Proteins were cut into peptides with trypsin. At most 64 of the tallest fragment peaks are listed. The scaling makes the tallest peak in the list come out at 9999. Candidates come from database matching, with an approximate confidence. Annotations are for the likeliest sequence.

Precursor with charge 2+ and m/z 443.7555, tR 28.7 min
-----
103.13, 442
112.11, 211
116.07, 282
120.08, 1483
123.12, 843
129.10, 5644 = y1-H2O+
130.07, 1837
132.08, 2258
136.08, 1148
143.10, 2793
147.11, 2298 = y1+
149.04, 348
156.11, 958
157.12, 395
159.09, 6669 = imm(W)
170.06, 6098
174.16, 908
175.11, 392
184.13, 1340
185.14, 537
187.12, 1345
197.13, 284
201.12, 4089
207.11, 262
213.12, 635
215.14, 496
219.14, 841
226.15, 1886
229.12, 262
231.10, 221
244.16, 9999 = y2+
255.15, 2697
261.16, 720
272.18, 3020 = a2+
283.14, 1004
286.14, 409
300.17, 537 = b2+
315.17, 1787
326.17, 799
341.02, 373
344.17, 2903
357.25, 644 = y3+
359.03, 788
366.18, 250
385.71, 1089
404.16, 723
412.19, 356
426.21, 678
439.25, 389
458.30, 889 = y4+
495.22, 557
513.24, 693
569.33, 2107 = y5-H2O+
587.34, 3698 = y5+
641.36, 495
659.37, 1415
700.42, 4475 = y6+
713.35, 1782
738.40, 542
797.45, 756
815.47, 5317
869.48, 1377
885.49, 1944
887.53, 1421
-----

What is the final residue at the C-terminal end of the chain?
K, lysine.

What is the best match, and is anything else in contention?
1. WLETLPK 99%

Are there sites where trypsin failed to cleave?
None.

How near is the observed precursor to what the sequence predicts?
The calculated m/z is 443.7553, so the error is +0.5 ppm.